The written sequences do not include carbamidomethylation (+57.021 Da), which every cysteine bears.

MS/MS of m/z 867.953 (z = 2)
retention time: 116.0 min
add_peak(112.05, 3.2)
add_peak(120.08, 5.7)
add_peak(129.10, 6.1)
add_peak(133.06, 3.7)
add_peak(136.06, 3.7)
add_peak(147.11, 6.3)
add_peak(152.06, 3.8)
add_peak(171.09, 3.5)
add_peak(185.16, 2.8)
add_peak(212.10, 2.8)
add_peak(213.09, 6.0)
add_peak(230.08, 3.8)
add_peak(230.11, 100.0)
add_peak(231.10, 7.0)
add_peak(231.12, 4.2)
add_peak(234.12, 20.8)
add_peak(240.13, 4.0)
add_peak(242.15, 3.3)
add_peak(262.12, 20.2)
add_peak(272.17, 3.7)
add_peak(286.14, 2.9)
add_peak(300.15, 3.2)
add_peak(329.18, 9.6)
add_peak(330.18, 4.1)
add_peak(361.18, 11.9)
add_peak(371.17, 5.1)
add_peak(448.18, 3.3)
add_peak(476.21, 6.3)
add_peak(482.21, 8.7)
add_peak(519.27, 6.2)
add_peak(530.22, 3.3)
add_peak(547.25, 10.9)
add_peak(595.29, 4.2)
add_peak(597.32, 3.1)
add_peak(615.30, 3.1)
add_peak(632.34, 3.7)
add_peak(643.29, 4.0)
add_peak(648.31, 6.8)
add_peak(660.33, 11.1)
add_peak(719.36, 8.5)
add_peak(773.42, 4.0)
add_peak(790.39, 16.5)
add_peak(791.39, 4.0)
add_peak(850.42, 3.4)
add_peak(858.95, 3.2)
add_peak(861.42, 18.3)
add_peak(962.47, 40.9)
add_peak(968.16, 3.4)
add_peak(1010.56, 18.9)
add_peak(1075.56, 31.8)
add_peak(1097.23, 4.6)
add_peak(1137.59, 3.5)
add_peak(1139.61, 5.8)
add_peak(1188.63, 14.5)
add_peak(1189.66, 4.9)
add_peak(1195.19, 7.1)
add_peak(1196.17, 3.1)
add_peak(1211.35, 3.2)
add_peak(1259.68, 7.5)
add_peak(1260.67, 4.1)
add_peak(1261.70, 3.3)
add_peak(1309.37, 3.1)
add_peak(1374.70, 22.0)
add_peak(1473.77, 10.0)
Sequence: NFVDALITAAAESEGVK
Confidence in the match: 99%
Modified residues: none
Chemical formula: C76H123N19O27
Bond coverage: 12 of 16
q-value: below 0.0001
Stretches of unproven order: N1-F2, S13-V16
Fragment ions:
mz,ion
147.11,y1
519.27,y5
648.31,y6
719.36,y7
790.39,y8
861.42,y9
962.47,y10
1075.56,y11
1188.63,y12
1259.68,y13
1374.70,y14
1473.77,y15
262.12,b2
361.18,b3
476.21,b4
547.25,b5
660.33,b6
773.42,b7
129.10,y1-H2O
530.22,b5-NH3
643.29,b6-NH3
234.12,a2
858.95,parent-H2O^2
286.14,int VDA
300.15,int DAL
120.08,imm. F

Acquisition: Proteins were proteolysed with trypsin. Mass spectrometer: Orbitrap Exploris 480. Fragmentation method: HCD.